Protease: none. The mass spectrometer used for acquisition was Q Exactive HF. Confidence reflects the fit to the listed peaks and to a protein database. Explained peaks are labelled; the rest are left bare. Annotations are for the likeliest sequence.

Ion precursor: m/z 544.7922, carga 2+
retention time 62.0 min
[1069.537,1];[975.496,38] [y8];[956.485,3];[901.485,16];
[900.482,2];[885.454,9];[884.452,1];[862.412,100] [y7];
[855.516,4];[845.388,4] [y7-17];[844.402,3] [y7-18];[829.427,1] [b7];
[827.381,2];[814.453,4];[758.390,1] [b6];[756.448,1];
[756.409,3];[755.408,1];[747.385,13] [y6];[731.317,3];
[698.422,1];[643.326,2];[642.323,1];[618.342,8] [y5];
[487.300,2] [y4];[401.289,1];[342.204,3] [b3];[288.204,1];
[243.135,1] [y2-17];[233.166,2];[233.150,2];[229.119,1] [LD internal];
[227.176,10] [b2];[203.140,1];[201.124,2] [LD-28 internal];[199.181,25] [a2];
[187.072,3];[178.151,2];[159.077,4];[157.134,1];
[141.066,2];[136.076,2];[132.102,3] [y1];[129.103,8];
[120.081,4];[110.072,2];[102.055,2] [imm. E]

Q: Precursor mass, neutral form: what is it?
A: With 1.00728 as the proton mass, (m/z − 1.00728) × 2 = 1087.570 Da.

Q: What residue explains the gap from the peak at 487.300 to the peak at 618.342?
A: Difference 131.042, in line with methionine (M) (residue mass 131.040).

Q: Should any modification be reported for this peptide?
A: No reportable modification.

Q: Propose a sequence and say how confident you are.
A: ILDEMRAQL
Certainty: confident, 99%